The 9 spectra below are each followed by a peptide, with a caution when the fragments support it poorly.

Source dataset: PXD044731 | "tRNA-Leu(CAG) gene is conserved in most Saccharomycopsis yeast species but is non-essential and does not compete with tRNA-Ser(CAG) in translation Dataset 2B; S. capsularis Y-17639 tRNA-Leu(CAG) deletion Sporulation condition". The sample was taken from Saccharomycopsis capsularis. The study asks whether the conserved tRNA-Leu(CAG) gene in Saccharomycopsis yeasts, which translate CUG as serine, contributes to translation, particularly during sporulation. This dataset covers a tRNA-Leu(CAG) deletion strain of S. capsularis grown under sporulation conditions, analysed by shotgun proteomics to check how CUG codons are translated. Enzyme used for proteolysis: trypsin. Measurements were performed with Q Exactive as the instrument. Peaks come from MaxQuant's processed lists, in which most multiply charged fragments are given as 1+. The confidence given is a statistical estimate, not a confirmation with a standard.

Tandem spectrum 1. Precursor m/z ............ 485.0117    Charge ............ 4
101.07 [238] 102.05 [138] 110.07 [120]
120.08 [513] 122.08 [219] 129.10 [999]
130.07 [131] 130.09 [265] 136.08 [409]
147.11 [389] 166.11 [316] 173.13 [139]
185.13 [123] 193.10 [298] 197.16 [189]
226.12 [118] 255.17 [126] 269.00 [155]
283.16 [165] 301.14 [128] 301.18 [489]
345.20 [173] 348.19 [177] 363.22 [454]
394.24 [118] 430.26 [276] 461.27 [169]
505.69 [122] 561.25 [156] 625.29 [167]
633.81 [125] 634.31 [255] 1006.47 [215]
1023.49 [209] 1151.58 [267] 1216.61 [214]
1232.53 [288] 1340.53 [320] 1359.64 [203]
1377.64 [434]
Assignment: KISTIQDILPSLELSNK with a calcium ion in place of two protons (+37.947 Da); the site is not settled
Assignment confidence: 0.40
Precursor neutral mass: 1936.018 Da
Fragment ions: 147.11 = y1, 348.19 = y3, 461.27 = y4, 1151.58 = y10, 633.81 = y11^2, 430.26 = b4, 129.10 = y1-H2O, 130.09 = y1-NH3, 625.29 = y11-NH3^2, 1377.64 = y12-NH3, 101.07 = imm Q

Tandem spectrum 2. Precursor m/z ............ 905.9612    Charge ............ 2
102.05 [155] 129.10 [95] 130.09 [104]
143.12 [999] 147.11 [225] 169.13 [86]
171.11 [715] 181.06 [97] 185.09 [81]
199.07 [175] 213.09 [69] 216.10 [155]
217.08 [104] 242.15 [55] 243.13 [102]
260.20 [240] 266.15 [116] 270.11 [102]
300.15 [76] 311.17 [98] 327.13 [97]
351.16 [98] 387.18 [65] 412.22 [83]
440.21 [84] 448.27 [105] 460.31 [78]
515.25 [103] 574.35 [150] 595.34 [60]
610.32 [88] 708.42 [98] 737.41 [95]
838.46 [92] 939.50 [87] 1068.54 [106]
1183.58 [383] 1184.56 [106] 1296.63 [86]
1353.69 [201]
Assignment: GLESAGIDETTYNSILK
Assignment confidence: 0.99
Calculated monoisotopic mass: 1809.8996 Da
Share of listed intensity explained: 77%
Backbone bonds with an ion: 14 of 16
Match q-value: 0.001
Source protein: Actin (act1, Q9P3W8)
Residues: 236-252
Precursor neutral mass: 1809.908 Da
Fragment ions: 147.11 = y1, 260.20 = y2, 460.31 = y4, 574.35 = y5, 737.41 = y6, 838.46 = y7, 939.50 = y8, 1068.54 = y9, 1183.58 = y10, 1353.69 = y12, 171.11 = b2, 300.15 = b3, 387.18 = b4, 515.25 = b6, 129.10 = y1-H2O, 130.09 = y1-NH3, 440.21 = b5-H2O, 610.32 = b7-H2O, 143.12 = a2, 199.07 = internal-ES-H2O, 216.10 = internal-SAG, 217.08 = internal-ES, 242.15 = internal-AGI, 243.13 = internal-LE, 102.05 = imm E

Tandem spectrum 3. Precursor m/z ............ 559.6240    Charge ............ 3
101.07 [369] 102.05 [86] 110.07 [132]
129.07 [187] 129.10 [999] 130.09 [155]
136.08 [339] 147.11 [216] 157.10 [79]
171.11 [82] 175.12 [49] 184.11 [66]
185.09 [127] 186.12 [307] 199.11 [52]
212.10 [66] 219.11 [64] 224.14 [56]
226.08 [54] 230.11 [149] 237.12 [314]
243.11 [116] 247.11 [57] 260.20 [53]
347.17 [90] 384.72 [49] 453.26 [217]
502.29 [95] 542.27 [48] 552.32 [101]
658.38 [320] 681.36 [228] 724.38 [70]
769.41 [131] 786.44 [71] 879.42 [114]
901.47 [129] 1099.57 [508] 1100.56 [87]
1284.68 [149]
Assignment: GATYGKPTN[Deamidated]QGVNQLK
Assignment confidence: 0.95
Calculated monoisotopic mass: 1675.8529 Da
Share of listed intensity explained: 71%
Backbone bonds with an ion: 10 of 15
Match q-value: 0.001
Source protein: Ribosomal protein L15 (DASC09_018760, A0AAV5QIP2)
Residues: 78-93
Precursor neutral mass: 1675.850 Da
Fragment ions: 147.11 = y1, 260.20 = y2, 502.29 = y4, 658.38 = y6, 786.44 = y7, 901.47 = y8, 1099.57 = y10, 1284.68 = y12, 724.38 = y13^2, 129.07 = b2, 230.11 = b3, 129.10 = y1-H2O, 130.09 = y1-NH3, 769.41 = y7-NH3, 212.10 = b3-H2O, 101.07 = a2, 157.10 = internal-GV, 171.11 = internal-PT-CO, 186.12 = internal-GK, 199.11 = internal-PT, 243.11 = internal-NQ, 136.08 = imm Y

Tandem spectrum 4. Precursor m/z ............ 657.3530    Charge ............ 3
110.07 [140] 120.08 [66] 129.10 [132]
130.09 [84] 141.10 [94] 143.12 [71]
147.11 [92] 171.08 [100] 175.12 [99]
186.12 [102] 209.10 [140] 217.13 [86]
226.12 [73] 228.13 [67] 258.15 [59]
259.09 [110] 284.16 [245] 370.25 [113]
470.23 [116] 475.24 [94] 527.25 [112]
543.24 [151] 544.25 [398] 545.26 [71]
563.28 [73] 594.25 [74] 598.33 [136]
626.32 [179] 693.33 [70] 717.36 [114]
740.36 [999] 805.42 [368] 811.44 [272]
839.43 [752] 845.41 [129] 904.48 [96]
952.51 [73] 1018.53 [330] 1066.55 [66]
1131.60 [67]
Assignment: TRPDGVNVINVGK[Carbamidomethyl]TWEK
Assignment confidence: 0.75
Precursor neutral mass: 1969.037 Da
Fragment ions: 147.11 = y1, 563.28 = y4, 805.42 = y6, 904.48 = y7, 1018.53 = y8, 1131.60 = y9, 470.23 = b4, 527.25 = b5, 626.32 = b6, 740.36 = b7, 839.43 = b8, 952.51 = b9, 1066.55 = b10, 129.10 = y1-H2O, 130.09 = y1-NH3, 545.26 = y4-H2O, 598.33 = a6, 811.44 = a8, 228.13 = internal-IN

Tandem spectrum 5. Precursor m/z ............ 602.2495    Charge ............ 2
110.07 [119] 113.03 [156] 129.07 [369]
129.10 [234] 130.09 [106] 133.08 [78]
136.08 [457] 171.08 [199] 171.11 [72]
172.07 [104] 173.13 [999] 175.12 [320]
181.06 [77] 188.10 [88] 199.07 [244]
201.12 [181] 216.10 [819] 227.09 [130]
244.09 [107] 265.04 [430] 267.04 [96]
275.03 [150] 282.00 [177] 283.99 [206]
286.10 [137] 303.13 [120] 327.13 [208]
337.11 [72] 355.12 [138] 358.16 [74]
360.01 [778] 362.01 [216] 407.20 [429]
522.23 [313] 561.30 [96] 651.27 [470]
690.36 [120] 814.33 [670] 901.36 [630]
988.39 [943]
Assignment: TNSSYEDMTR
Assignment confidence: 0.99
Calculated monoisotopic mass: 1202.4874 Da
Share of listed intensity explained: 50%
Backbone bonds with an ion: 7 of 9
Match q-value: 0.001
Source protein: Aconitate hydratase, mitochondrial (DASC09_030410, A0AAV5QMB7)
Residues: 388-397
Precursor neutral mass: 1202.484 Da
Fragment ions: 175.12 = y1, 407.20 = y3, 522.23 = y4, 651.27 = y5, 814.33 = y6, 901.36 = y7, 988.39 = y8, 216.10 = b2, 303.13 = b3, 199.07 = b2-NH3, 286.10 = b3-NH3, 188.10 = a2, 136.08 = imm Y

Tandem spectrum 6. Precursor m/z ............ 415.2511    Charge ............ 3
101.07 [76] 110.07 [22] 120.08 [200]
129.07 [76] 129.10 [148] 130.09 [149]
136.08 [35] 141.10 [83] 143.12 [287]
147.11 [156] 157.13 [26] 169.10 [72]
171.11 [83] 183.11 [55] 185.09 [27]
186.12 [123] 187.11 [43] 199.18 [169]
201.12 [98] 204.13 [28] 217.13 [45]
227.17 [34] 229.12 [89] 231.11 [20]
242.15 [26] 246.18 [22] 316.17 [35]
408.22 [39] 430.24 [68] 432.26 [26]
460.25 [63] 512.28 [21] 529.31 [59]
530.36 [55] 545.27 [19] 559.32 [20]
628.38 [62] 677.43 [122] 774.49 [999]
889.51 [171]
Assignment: AGIIDPFK[Carbamidomethyl]VVK
Assignment confidence: 0.75
Precursor neutral mass: 1242.731 Da
Fragment ions: 147.11 = y1, 246.18 = y2, 530.36 = y4, 677.43 = y5, 774.49 = y6, 889.51 = y7, 129.07 = b2, 242.15 = b3, 129.10 = y1-H2O, 130.09 = y1-NH3, 101.07 = a2, 143.12 = internal-GI-CO, 171.11 = internal-GI, 199.18 = internal-II-CO, 201.12 = internal-ID-CO, 227.17 = internal-II, 229.12 = internal-ID, 430.24 = internal-PFK[Carbamidomethyl], 432.26 = internal-FK[Carbamidomethyl]V, 529.31 = internal-PFK[Carbamidomethyl]V, 545.27 = internal-DPFK[Carbamidomethyl], 628.38 = internal-PFK[Carbamidomethyl]VV, 120.08 = imm F

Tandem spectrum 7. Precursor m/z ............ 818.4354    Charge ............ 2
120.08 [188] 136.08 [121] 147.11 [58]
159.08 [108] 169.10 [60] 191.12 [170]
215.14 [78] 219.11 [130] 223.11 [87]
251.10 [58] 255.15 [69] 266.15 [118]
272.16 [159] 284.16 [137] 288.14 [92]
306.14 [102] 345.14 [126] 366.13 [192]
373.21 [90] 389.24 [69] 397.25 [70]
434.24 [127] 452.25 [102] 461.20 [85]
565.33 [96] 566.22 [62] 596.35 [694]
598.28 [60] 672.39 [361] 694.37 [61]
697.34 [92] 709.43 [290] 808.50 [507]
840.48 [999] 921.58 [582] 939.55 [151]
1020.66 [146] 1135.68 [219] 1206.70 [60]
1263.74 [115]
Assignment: AFSYDLVPAPSVIEK
Assignment confidence: 0.99
Calculated monoisotopic mass: 1634.8556 Da
Share of listed intensity explained: 45%
Backbone bonds with an ion: 7 of 14
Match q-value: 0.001
Source protein: Cytochrome c oxidase subunit 6, mitochondrial (DASC09_018970, A0AAV5QIE4)
Residues: 69-83
Precursor neutral mass: 1634.856 Da
Fragment ions: 147.11 = y1, 389.24 = y3, 672.39 = y6, 840.48 = y8, 939.55 = y9, 219.11 = b2, 306.14 = b3, 288.14 = b3-H2O, 566.22 = b5-H2O, 191.12 = a2, 266.15 = internal-PAP, 284.16 = internal-PSV, 366.13 = internal-SYD, 397.25 = internal-PSVI, 452.25 = internal-PAPSV, 565.33 = internal-PAPSVI, 120.08 = imm F, 136.08 = imm Y

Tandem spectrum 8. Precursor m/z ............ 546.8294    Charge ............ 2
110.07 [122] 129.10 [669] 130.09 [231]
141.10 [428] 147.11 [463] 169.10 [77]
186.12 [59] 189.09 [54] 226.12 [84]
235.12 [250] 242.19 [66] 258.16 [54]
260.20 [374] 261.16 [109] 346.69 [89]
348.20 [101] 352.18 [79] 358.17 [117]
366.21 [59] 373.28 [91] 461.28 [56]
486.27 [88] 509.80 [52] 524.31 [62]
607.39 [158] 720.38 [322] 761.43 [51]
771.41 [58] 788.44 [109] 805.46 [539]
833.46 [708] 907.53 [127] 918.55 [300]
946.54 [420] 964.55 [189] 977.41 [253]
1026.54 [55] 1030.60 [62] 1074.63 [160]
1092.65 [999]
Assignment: K[Carbamidomethyl]GDKPHLLK
Assignment confidence: 0.50
Runners-up: KGD[Carbamidomethyl]KPHLLK, 0.10; KGDK[Carbamidomethyl]PHLLK, 0.10
Precursor neutral mass: 1091.644 Da
Fragment ions under the best match: 147.11 = y1, 260.20 = y2, 373.28 = y3, 607.39 = y5, 907.53 = y8, 358.17 = b3, 486.27 = b4, 720.38 = b6, 833.46 = b7, 946.54 = b8, 129.10 = y1-H2O, 130.09 = y1-NH3, 242.19 = y2-H2O, 226.12 = b2-NH3, 352.18 = b6-NH3^2, 805.46 = a7, 918.55 = a8, 1092.65 = prec, 235.12 = internal-PH, 348.20 = internal-PHL, 461.28 = internal-PHLL, 110.07 = imm H

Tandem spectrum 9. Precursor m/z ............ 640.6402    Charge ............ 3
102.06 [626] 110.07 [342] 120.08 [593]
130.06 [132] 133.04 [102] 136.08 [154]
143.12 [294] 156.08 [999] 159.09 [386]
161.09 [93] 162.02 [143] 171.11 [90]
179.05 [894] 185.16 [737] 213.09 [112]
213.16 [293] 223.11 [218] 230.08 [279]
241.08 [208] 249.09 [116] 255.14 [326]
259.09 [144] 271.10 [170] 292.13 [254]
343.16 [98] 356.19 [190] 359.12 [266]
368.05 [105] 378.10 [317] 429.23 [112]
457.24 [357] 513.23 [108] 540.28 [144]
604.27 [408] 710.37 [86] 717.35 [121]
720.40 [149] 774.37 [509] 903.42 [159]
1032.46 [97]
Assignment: VINDEFGIEEGLM[Oxidation]TTVH
Assignment confidence: 0.99
Calculated monoisotopic mass: 1918.8982 Da
Share of listed intensity explained: 68%
Backbone bonds with an ion: 10 of 16
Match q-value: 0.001
Source protein: Glyceraldehyde-3-phosphate dehydrogenase (DASC09_001690, A0AAV5QDP2)
Residues: 160-176
Precursor neutral mass: 1918.899 Da
Fragment ions: 156.08 = y1, 255.14 = y2, 356.19 = y3, 457.24 = y4, 604.27 = y5, 717.35 = y6, 774.37 = y7, 903.42 = y8, 1032.46 = y9, 213.16 = b2, 540.28 = y5-CH4SO, 710.37 = y7-CH4SO, 185.16 = a2, 143.12 = internal-GI-CO, 171.11 = internal-GI, 230.08 = internal-ND, 241.08 = internal-EE-H2O, 249.09 = internal-M[Oxidation]T, 259.09 = internal-EE, 343.16 = internal-IND, 359.12 = internal-NDE, 102.06 = imm E, 110.07 = imm H, 120.08 = imm F